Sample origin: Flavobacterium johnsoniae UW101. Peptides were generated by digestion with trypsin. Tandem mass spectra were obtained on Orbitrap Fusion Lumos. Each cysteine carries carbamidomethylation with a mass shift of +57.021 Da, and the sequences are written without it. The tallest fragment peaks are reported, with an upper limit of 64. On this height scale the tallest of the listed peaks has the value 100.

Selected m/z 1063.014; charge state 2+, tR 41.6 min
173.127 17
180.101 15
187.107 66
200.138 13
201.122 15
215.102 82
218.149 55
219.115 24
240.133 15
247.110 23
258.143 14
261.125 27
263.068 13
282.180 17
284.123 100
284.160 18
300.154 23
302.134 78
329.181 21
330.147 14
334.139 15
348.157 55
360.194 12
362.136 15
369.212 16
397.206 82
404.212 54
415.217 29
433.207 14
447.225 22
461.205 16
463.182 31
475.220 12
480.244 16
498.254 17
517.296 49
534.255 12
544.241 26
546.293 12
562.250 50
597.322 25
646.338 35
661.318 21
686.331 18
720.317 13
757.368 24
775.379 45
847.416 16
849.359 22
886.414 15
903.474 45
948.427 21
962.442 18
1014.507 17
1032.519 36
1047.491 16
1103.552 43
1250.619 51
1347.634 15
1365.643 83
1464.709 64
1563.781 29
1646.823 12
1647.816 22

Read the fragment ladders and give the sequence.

The 2+ precursor ion, m/z 1063.014, has neutral mass 2124.013 Da.

y ladder (C-terminus first), start = water + proton (19.018):
y2 218.149: +199.131 = a mass that would fit A + K
y(n) 404.212: +186.063 = a mass that would fit W, or A + D, or E + G
y(n) 517.296: +113.084 = L/I
y(n) 646.338: +129.042 = E
y(n) 775.379: +129.041 = E
y(n) 903.474: +128.095 = K
y(n) 1032.519: +129.045 = E
y(n) 1103.552: +71.033 = A
y(n) 1250.619: +147.067 = F
y(n) 1365.643: +115.024 = D
y(n) 1464.709: +99.066 = V
y(n) 1563.781: +99.072 = V
The gap from the last y ion to the whole peptide (MH+) is 561.24, which corresponds to a gap of unknown composition

b series, read from the N-terminus, beginning at a proton (1.007):
b2 215.102: +214.095 = a mass that would fit D + V
b3 302.134: +87.032 = S
b4 415.217: +113.083 = L/I
b5 562.250: +147.033 = M(+15.99)
b6 661.318: +99.068 = V

From these steps alone: <214.095>SLM(ox)VVDFAEKEEL<186.063><199.131>. L = Leu or Ile.

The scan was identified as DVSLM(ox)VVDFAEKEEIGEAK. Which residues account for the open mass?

214.095 = DV (calculated 214.095)
186.063 = GE (calculated 186.064)
199.131 = AK (calculated 199.132)
The peptide's calculated mass is 2124.030 Da.

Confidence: firm, 99%
Annotated peaks: 218.149 y2, 404.212 y4, 517.296 y5, 646.338 y6, 775.379 y7, 903.474 y8, 1032.519 y9, 1103.552 y10, 1250.619 y11, 1365.643 y12, 1464.709 y13, 1563.781 y14, 215.102 b2, 302.134 b3, 415.217 b4, 562.250 b5, 661.318 b6, 200.138 y2-H2O, 201.122 y2-NH3, 329.181 y3-H2O, 757.368 y7-H2O, 1014.507 y9-H2O, 1347.634 y12-H2O, 1646.823 y15-CH4SO, 284.123 b3-H2O, 397.206 b4-H2O, 498.254 b5-CH4SO, 544.241 b5-H2O, 597.322 b6-CH4SO, 187.107 a2, 534.255 a5, 219.115 internal M(ox)V-CO, 240.133 internal EK-H2O, 247.110 internal M(ox)V, 258.143 internal EK, 261.125 internal LM(ox), 300.154 internal EIG, 330.147 internal SLM(ox)-H2O, 334.139 internal DFA, 348.157 internal SLM(ox), 360.194 internal LM(ox)V, 433.207 internal VDFA, 447.225 internal VSLM(ox), 461.205 internal M(ox)VVD, 463.182 internal DFAE, 1647.816 y15-CH4SO isotope